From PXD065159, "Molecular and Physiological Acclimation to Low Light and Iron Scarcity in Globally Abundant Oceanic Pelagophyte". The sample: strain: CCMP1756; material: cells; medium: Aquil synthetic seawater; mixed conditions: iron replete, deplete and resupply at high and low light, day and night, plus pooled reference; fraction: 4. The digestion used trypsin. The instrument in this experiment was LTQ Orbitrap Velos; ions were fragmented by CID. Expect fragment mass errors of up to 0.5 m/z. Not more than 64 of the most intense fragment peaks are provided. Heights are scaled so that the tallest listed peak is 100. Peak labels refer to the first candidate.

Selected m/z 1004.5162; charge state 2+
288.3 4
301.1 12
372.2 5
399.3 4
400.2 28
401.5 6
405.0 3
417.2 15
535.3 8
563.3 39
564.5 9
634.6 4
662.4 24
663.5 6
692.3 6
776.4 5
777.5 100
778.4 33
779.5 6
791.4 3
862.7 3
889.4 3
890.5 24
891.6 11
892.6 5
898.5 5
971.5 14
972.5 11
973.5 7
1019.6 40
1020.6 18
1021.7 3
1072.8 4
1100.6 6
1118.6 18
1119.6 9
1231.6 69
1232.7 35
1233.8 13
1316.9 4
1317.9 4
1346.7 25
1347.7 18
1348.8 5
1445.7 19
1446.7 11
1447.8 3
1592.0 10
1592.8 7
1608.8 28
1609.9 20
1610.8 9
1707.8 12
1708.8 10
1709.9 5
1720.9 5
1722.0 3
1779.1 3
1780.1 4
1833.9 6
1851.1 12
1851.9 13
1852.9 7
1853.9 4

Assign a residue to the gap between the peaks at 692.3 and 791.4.
Peak-to-peak difference 99.1; matches valine (V), residue mass 99.1.

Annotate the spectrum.
288.3 y2; 301.1 b1; 372.2 a2; 399.3 y3-18; 400.2 b2 or y3-17; 417.2 y3; 535.3 a3; 563.3 b3; 564.5 b3 M+1; 634.6 a4; 662.4 b4; 663.5 b4 M+1; 692.3 y5; 777.5 b5; 778.4 b5 M+1; 791.4 y6; 890.5 b6; 891.6 b6 M+1; 971.5 y8-18; 1019.6 b7; 1020.6 b7 M+1; 1100.6 y9-18; 1118.6 y9; 1119.6 y9 M+1; 1231.6 y10; 1232.7 y10 M+1; 1316.9 b10; 1317.9 b10 M+1; 1346.7 y11; 1347.7 y11 M+1; 1445.7 y12; 1446.7 y12 M+1; 1592.0 b12; 1608.8 y13; 1609.9 y13 M+1; 1707.8 y14; 1708.8 y14 M+1; 1720.9 b13; 1722.0 b13 M+1; 1833.9 b14

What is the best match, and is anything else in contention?
(+229.16)-AVYVDLEPTVC(+57.02)DEIR
Chance of being right: 99%

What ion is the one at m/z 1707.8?
The peak at m/z 1707.8 is the ion y14, which here means the last 14 residues (VYVDLEPTVCDEIR), charge 1+.

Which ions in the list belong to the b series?
b1, b3, b4, b5, b6, b7, b10, b12, b13 and b14.